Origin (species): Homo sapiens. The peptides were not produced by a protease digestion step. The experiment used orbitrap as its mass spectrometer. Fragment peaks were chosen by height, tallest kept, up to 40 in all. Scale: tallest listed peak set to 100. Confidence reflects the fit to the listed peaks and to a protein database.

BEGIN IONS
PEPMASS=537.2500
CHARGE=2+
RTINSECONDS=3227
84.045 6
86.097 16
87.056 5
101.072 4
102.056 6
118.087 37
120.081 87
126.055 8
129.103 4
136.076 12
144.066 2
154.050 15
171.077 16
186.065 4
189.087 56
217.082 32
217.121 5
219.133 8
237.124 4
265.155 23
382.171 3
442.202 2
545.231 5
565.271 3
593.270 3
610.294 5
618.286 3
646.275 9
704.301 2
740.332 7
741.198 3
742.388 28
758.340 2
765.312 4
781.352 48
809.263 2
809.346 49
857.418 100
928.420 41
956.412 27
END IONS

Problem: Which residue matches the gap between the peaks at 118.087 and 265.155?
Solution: The interval measures 147.068 and matches phenylalanine (F), residue mass 147.068.

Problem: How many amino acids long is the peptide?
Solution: Length: 9 residues.

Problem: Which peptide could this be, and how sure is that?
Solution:
  SEDGRTYFV (confidence 0.99)

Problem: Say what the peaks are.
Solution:
  84.05 immonium E-H2O
  102.06 immonium E
  118.09 y1
  120.08 immonium F
  136.08 immonium Y
  189.09 a2
  217.08 b2
  265.16 y2
  545.23 b5
  618.29 a6
  646.28 b6
  742.39 y6
  781.35 a7
  809.35 b7
  857.42 y7
  928.42 a8
  956.41 b8